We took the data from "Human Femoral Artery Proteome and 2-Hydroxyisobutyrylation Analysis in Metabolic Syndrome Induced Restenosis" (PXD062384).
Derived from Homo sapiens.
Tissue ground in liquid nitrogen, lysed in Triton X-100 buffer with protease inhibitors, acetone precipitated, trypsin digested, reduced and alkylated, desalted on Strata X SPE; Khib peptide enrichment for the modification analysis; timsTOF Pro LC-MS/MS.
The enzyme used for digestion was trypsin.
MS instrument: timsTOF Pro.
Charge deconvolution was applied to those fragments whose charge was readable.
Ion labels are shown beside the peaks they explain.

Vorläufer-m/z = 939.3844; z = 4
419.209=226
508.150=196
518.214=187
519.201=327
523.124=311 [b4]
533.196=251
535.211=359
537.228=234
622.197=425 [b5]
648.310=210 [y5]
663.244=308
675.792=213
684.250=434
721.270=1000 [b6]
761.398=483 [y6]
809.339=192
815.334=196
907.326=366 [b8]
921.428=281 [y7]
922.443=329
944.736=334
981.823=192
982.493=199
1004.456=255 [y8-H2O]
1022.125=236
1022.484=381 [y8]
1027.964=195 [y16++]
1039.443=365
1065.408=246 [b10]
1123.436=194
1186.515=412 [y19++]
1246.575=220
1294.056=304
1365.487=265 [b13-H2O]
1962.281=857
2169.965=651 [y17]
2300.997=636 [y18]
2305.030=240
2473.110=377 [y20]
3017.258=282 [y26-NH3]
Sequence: C[Cysteinyl]GENVVGEGTGC[Carbamidomethyl]TAMDQVFHVDC[Carbamidomethyl]FTC[Carbamidomethyl]IIC[Carbamidomethyl]NNK (confidence 35%)